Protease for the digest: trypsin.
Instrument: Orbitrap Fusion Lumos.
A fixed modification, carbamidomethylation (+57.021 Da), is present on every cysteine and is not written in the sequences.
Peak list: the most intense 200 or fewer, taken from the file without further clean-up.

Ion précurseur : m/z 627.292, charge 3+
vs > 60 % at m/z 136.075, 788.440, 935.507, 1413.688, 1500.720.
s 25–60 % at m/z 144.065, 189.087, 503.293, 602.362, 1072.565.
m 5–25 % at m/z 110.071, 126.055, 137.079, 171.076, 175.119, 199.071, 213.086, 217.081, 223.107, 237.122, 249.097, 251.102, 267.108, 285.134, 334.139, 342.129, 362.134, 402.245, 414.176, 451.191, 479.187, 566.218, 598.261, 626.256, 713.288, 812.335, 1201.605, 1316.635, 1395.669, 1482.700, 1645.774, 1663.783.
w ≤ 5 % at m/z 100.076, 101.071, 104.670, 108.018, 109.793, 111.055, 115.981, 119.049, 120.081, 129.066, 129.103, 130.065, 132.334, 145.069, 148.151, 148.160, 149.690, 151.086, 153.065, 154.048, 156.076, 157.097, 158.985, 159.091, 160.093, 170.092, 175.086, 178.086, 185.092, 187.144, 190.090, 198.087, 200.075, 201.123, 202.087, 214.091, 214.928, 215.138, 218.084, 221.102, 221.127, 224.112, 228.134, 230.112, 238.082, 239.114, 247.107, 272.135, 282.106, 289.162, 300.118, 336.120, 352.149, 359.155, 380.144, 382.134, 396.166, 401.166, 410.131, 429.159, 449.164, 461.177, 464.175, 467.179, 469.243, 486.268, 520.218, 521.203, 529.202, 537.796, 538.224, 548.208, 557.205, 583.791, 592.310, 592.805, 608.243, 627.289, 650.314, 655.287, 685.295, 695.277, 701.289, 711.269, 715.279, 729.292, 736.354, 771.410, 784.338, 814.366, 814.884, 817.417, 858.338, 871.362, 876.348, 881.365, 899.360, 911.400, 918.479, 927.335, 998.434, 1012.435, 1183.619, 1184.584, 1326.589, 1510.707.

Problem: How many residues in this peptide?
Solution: 15 residues long.

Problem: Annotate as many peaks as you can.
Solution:
y1 175.119
y2 289.162
y3 402.245
y4 503.293
y5 602.362
y6 788.440
y7 935.507
y8 1072.565
y9 1201.605
y10 1316.635
y11 1413.688
y12 1500.720
y13 1663.783
b2 217.081
b3 380.144
b4 467.179
y2-NH3 272.135
y4-NH3 486.268
y6-NH3 771.410
y7-NH3 918.479
y9-NH3 1184.584
y10-NH3++ 650.314
y11-H2O 1395.669
y12-H2O 1482.700
y13-H2O 1645.774
b2-H2O 199.071
b3-H2O 362.134
b4-H2O 449.164
b8-H2O++ 464.175
a2 189.087
a3 352.149
parent+++ 627.289
internal-SP-CO 157.097
internal-SP 185.092
internal-TL-CO 187.144
internal-VT 201.123
internal-PD 213.086
internal-TL 215.138
internal-YS-CO 223.107
internal-LN 228.134
internal-EH-CO 239.114
internal-EH-H2O 249.097
internal-YS 251.102
internal-EH 267.108
internal-SPD-H2O 282.106
internal-HF 285.134
internal-SPD 300.118
internal-PDE 342.129
internal-DEH 382.134
internal-EHF-H2O 396.166
internal-EHF 414.176
internal-SPDE 429.159
internal-PDEH 479.187
internal-DEHF 529.202
internal-PDEHF 626.256
internal-PDEHFW 812.335
H immonium 110.071
F immonium 120.081
Y immonium 136.075
W immonium 159.091
Y immonium iso1 137.079
W immonium iso1 160.093
a2 iso1 190.090
b2-H2O iso1 200.075
internal-PD iso1 214.091
b2 iso1 218.084
internal-YS-CO iso1 224.112

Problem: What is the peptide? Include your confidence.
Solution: DTYSPDEHFWVTLNR
Est. probability: 99%
Could also be: none found

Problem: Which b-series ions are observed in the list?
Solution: b2, b3 and b4.